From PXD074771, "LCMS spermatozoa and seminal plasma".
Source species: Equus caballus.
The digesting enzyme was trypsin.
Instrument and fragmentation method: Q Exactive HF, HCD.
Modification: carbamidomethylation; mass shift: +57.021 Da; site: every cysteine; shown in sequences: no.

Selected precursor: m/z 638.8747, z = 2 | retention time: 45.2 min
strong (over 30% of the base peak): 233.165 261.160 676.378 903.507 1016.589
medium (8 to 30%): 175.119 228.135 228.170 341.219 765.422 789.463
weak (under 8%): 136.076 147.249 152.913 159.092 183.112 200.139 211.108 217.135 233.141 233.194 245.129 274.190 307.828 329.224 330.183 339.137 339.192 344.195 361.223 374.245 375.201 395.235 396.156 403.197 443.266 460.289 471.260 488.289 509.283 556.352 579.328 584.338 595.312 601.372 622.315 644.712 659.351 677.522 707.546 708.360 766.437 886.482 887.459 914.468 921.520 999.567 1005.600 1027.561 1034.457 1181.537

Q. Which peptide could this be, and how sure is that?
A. FILNLPAFSVR
ID confidence: firm

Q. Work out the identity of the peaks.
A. 175.119 = y1, 274.190 = y2, 361.223 = y3, 579.328 = y5, 676.378 = y6, 789.463 = y7, 395.235 = y7(2+), 903.507 = y8, 1016.589 = y9, 261.160 = b2, 374.245 = b3, 488.289 = b4, 601.372 = b5, 344.195 = y3-NH3, 659.351 = y6-NH3, 330.183 = y6-NH3(2+), 886.482 = y8-NH3, 999.567 = y9-NH3, 471.260 = b4-NH3, 233.165 = a2, 200.139 = internal LN-CO, 228.135 = internal LN, 341.219 = internal ILN, 403.197 = internal PAFS

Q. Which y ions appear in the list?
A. y1, y2, y3, y5, y6, y7, y8 and y9.

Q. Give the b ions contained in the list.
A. b2, b3, b4 and b5.

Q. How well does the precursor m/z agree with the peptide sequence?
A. The theoretical m/z is 638.8742, which gives an error of +0.7 ppm.